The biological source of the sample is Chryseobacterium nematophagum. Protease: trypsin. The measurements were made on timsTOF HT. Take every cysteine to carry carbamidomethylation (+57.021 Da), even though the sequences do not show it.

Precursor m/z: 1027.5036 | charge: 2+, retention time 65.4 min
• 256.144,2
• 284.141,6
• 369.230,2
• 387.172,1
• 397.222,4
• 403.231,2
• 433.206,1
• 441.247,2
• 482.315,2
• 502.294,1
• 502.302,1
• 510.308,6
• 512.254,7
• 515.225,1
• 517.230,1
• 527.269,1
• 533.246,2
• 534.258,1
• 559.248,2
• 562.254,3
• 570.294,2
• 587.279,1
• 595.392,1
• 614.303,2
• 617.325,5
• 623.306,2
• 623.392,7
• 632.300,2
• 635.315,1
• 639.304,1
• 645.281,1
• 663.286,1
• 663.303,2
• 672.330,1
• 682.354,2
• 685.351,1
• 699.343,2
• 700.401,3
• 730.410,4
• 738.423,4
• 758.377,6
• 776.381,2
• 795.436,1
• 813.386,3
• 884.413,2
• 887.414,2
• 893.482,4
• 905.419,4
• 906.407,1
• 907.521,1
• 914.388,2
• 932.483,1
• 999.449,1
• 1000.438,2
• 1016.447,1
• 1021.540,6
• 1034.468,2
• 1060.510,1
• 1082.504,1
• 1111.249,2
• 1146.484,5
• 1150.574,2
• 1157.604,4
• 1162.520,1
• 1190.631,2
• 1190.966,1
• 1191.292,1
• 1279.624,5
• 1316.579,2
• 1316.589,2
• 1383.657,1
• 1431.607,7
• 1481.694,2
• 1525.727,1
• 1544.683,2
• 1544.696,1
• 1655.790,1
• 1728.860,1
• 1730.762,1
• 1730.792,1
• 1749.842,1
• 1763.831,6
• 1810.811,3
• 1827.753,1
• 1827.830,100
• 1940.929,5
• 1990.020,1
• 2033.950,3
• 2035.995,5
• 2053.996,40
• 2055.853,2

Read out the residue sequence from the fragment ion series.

Precursor (2+) at m/z 1027.5036: neutral mass 2052.993 Da.

y series, reading in from the C-terminus, initial value water plus a proton (19.018):
y? 441.247: +422.229 = an open gap
y? 570.294: +129.047 = E
y? 699.343: +129.049 = E
y? 813.386: +114.043 = N
y? 884.413: +71.027 = A
y? 999.449: +115.036 = D
y? 1146.484: +147.035 = M(+15.99)
y? 1316.579: +170.095 = a gap (could be A + V, or G + L/I, in either order)
y? 1431.607: +115.028 = D
y? 1544.696: +113.089 = L/I
y? 1730.762: +186.066 = W
y? 1827.830: +97.068 = P
y? 1940.929: +113.099 = L/I
Remaining mass between the last y ion and MH+: 113.07 = L/I

Here is the b series, read from the N-terminus and starting from a proton (1.007):
b? 510.308: +509.301 = an open gap
b? 623.392: +113.084 = L/I
b? 738.423: +115.031 = D
b? 795.436: +57.013 = G

b 795.436 plus y 1146.484 differs from the neutral mass plus two protons by 113.09 = L/I

Result: LLPWLDGLM(+15.99)DANEE<gap 422.229>, incomplete where a mass is shown. L = Leu or Ile.

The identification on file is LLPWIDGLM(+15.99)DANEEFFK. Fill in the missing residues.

Gap 422.229 -> FFK (422.232)
Whole peptide: calculated 2052.987 Da, measured 2052.993.

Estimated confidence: 99%
What each peak is:
y3 +FFK 441.247
y4 +E 570.294
y5 +E 699.343
y6 +N 813.386
y7 +A 884.413
y8 +D 999.449
y9 +M(+15.99) 1146.484
y11 +GL 1316.579
y12 +D 1431.607
y13 +I 1544.696
y14 +W 1730.762
y15 +P 1827.830
y16 +L 1940.929
b4 510.308
b5 +I 623.392
b6 +D 738.423
b7 +G 795.436
y15-CH4SO 1763.831
y15-NH3 1810.811
y15-H2O(2+) 905.419
a4 482.315
precursor 2053.996
internal-PW-CO 256.144
internal-PW 284.141
internal-LPW 397.222
internal-PWID 512.254
internal-PWIDGL 682.354